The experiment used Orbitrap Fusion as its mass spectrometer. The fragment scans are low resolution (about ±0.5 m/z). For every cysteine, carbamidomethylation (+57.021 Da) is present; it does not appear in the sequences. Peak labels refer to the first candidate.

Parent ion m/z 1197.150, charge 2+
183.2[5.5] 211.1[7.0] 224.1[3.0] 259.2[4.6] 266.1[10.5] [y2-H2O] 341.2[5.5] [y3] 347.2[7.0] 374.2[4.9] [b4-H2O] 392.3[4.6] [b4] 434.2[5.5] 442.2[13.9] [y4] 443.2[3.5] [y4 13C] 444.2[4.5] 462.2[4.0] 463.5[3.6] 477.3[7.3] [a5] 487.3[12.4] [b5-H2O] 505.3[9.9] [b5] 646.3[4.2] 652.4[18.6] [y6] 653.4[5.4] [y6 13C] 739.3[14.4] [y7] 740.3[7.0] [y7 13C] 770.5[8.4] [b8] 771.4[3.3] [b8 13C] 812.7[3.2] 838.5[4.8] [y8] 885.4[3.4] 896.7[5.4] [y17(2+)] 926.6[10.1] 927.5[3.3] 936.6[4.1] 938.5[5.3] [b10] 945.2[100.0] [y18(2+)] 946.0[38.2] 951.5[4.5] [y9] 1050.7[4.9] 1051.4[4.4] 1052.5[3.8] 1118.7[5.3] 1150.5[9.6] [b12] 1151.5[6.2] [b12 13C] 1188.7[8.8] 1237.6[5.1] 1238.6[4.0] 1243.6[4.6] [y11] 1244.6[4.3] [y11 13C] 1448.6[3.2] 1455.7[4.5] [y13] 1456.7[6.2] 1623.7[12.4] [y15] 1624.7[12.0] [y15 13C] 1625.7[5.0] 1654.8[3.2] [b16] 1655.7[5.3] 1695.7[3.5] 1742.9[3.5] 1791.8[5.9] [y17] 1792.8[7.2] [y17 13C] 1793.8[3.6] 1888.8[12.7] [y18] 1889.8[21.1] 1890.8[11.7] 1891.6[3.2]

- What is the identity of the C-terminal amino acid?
  It is lysine (K).

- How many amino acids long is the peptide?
  The peptide has 23 residues.

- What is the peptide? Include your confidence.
  ASK(+8.01)PLPPAPAPDEYLVSPITGEK(+8.01)
Confidence: 0.98